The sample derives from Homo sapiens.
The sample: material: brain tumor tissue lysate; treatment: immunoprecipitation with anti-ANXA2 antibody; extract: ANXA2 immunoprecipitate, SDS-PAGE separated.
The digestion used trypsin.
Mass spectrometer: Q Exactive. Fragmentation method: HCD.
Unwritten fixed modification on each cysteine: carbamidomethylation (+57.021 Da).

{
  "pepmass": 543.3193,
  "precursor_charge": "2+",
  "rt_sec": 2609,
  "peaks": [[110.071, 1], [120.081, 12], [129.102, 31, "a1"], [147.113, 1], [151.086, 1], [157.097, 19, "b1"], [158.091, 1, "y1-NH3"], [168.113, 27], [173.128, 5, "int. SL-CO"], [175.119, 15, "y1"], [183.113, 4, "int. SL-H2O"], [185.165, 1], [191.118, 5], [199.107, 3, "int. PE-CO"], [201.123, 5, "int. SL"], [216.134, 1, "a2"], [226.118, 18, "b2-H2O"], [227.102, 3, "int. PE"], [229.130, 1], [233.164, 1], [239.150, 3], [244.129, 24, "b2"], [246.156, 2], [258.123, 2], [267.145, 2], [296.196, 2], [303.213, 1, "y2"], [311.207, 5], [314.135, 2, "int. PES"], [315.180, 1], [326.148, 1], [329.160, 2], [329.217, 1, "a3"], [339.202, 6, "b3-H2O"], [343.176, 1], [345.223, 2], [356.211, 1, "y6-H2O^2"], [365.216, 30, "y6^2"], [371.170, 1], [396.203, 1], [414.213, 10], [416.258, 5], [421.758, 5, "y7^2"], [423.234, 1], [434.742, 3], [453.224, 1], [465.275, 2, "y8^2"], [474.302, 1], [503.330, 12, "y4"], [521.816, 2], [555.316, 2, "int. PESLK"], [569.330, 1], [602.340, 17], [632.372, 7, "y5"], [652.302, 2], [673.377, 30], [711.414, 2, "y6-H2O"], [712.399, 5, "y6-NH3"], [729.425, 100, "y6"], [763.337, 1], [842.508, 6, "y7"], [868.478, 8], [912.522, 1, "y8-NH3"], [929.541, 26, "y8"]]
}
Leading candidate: (+43.01)-ISLPESLKR
ID confidence: 85%
Mods: carbamylation on the N-terminus; Mass error: -0.0 ppm; Intensity explained: 68%; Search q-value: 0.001; From protein: Complement C3 (C3, P01024); Organism: Homo sapiens; Residues the ladder does not order: S6-L7